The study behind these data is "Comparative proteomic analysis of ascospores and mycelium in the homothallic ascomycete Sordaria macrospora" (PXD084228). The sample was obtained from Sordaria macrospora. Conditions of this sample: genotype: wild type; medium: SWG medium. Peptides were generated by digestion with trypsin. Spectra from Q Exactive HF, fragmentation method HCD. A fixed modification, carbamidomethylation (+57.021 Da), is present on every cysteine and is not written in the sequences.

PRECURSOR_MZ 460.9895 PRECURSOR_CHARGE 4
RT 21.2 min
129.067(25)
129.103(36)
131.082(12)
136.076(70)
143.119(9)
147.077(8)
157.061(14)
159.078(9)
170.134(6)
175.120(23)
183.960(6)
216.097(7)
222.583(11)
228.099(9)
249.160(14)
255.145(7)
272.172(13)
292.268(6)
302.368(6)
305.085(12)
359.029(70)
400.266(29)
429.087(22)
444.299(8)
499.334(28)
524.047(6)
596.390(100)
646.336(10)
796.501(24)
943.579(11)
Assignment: GASSANTGDHFSIPVKPR
Est. probability: 99%
Lower-ranked matches: none
Precursor error: +3.3 ppm | Explained intensity: 47% | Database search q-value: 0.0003
Ion assignments: 175.120 y1, 272.172 y2, 400.266 y3, 499.334 y4, 596.390 y5, 796.501 y7, 943.579 y8, 129.067 b2, 216.097 b3, 255.145 y2-NH3, 131.082 internal AS-CO, 159.078 internal AS